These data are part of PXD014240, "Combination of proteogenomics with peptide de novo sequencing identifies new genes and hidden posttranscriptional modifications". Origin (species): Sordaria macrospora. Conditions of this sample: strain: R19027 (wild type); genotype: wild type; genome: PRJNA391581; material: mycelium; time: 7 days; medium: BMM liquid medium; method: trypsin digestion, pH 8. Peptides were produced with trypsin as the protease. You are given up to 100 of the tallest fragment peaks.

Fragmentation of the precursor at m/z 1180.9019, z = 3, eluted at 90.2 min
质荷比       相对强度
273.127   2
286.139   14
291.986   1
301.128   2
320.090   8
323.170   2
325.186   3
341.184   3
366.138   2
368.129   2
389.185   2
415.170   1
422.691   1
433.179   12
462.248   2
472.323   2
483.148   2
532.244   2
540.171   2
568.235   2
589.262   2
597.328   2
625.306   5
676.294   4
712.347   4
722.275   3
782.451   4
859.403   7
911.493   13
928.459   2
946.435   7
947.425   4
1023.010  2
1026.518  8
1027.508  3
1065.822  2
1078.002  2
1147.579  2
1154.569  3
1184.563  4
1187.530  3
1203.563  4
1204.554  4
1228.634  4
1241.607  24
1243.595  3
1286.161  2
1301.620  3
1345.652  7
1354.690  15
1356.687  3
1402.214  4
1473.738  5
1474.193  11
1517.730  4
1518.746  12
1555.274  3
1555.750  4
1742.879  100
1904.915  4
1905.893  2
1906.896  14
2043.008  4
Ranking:
  IN[+0.9840]GM[+15.9949]YGSLSFSPVQHYPQYISQDEYFALLR: 85%
Mods: deamidation on N2 and oxidation on M4
Error: +3.7 ppm
Intensity explained: 60%
Bond coverage: 13 of 29
Source protein: Trehalose-6-phosphate phosphatase (SMACR_07606, A0A8S9A197)
Taxon: Sordaria macrospora
Neutral mass: 3539.684 Da
Marked peaks: 286.139 = b3 | 301.128 = internal HY | 320.090 = internal N[+0.9840]GM[+15.9949] | 325.186 = internal PVQ | 415.170 = b4-H2O | 433.179 = b4 | 472.323 = y4 | 483.148 = internal N[+0.9840]GM[+15.9949]Y | 589.262 = b6-CH4SO | 625.306 = internal PVQHY | 676.294 = b7-CH4SO | 722.275 = b7-H2O | 782.451 = y6 | 911.493 = y7 | 1026.518 = y8 | 1154.569 = y9 | 1241.607 = y10 | 1354.690 = y11 | 1517.730 = y12 | 1742.879 = y14 | 1905.893 = y15 | 2043.008 = y16